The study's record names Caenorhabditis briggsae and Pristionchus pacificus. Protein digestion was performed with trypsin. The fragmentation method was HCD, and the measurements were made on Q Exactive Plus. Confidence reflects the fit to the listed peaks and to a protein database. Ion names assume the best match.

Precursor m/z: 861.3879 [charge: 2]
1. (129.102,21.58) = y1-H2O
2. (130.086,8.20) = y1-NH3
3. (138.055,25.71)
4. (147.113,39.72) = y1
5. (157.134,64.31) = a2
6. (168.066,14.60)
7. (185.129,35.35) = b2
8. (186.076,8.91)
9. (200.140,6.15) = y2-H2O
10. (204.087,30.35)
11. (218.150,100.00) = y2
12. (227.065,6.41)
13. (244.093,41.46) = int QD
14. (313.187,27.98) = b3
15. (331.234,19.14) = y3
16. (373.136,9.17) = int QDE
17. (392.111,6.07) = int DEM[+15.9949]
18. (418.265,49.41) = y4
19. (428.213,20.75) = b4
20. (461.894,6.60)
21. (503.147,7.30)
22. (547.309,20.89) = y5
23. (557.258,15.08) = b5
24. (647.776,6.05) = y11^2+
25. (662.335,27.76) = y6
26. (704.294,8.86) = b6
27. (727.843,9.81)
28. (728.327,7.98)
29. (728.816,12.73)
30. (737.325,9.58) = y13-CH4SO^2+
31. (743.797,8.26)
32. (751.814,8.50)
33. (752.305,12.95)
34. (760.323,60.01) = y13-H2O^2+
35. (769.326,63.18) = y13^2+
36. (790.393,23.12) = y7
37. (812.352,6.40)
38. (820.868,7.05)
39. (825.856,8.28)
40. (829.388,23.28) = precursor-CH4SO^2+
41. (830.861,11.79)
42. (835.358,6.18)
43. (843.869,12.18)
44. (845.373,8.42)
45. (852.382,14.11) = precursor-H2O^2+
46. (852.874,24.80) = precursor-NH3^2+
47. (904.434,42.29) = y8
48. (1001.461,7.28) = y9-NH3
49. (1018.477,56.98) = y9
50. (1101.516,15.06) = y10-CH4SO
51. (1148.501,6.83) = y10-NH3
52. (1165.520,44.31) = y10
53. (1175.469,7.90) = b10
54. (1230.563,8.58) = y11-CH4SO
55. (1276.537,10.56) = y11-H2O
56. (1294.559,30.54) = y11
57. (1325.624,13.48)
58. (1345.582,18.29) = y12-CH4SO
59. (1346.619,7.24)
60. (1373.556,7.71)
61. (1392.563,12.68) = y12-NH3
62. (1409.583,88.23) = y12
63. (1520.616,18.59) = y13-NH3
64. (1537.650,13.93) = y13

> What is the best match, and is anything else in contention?
ALQDEM[+15.9949]NNQDESIAK - 99%